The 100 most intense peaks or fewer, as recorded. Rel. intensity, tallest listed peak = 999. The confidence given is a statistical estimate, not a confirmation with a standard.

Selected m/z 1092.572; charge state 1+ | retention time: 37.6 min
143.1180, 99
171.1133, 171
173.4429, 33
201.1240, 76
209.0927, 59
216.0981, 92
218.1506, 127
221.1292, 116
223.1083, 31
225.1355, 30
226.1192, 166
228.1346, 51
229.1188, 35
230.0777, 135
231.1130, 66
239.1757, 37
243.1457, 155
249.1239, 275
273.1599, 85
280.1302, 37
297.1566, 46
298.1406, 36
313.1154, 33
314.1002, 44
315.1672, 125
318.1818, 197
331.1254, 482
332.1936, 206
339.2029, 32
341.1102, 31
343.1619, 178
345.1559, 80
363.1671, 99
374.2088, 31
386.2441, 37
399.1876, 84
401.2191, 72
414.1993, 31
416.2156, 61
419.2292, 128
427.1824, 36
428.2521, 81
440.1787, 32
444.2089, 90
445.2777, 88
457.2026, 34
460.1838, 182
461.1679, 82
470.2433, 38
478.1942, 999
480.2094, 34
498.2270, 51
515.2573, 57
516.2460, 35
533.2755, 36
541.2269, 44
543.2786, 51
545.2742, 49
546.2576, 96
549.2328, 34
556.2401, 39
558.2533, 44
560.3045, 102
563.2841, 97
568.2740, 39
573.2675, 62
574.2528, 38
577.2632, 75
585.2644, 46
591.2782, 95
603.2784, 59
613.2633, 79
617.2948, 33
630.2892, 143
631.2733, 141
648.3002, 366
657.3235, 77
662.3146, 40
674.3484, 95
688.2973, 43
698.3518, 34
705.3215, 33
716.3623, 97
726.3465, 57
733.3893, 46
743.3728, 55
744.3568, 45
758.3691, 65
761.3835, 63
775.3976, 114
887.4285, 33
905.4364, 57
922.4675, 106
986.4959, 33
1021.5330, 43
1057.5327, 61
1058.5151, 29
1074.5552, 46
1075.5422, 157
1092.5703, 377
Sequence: AVFTNDINKA - 99%
Modified residues: none; Explained intensity: 57%; Organism: Homo sapiens; Precursor neutral mass: 1091.565 Da
Matched peaks: 143.1180 a2, 171.1133 b2, 218.1506 y2, 313.1154 internal TND-H2O, 318.1818 b3, 331.1254 internal TND, 332.1936 y3, 343.1619 internal NDI, 345.1559 internal FTN-H2O, 363.1671 internal FTN, 419.2292 b4, 444.2089 internal TNDI, 445.2777 y4, 457.2026 internal NDIN, 478.1942 internal FTND, 515.2573 b5-H2O, 516.2460 b5-NH3, 533.2755 b5, 543.2786 y5-NH3, 560.3045 y5, 630.2892 b6-H2O, 631.2733 b6-NH3, 648.3002 b6, 657.3235 y6-NH3, 674.3484 y6, 733.3893 a7, 743.3728 b7-H2O, 744.3568 b7-NH3, 758.3691 y7-NH3, 761.3835 b7, 775.3976 y7, 905.4364 y8-NH3, 922.4675 y8, 986.4959 b9-NH3, 1021.5330 y9, 1074.5552 prec-H2O, 1075.5422 prec-NH3, 1092.5703 prec

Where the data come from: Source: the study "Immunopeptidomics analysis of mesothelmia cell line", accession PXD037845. The sample was taken from Homo sapiens. A protease was not used on the sample before the peptides were measured. Tandem mass spectra were obtained on Orbitrap Fusion.